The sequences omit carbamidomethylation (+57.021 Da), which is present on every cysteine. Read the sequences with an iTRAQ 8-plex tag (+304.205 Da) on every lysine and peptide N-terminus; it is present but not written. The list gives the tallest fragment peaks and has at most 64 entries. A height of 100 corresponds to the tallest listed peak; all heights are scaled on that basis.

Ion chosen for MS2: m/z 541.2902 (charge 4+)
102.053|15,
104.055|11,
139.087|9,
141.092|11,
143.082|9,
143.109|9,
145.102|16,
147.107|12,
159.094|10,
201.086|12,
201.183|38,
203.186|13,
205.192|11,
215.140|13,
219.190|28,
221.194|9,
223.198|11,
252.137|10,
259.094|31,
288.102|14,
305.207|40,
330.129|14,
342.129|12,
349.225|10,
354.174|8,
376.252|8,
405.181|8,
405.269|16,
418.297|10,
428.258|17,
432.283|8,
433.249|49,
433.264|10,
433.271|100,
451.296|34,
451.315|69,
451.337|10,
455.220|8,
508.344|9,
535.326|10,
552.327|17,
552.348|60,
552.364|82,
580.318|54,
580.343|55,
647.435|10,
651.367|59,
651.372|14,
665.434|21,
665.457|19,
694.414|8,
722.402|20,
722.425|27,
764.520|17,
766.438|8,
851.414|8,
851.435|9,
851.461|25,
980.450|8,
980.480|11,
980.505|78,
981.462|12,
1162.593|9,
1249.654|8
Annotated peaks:
451.315: y1 +K
552.364: y2 +T
665.457: y3 +L
764.520: y4 +V
433.271: b1 +Q
580.343: b2 +F
651.372: b3 +A
722.425: b4 +A
851.461: b5 +E
980.505: b6 +E
647.435: y3-H2O
1162.593: b8-H2O
1249.654: b9-H2O
405.269: a1
552.348: a2
143.082: int AA
201.086: int AE
215.140: int LT
259.094: int EE
330.129: int AEE
405.181: int SSMV
104.055: imm(M)
Possible peptides: {"QFAAEEISSMVLTK": 0.99}
Calculated mass: 2161.1914 Da
Explained intensity: 50%
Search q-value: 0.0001
Source protein: Heat shock cognate 70 kDa protein (Ahy_A04g017187, A0A445DA98)
Location: 117-130
Protein's organism: Arachis hypogaea
Neutral mass: 2161.132 Da

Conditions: organism=Arachis hypogaea. Recorded for this sample: run type: fraction series; material: shell; extract: high-pH reversed-phase peptide fraction; itraq channels: mixed treatment conditions. enzyme=trypsin. Recorded on TripleTOF 5600.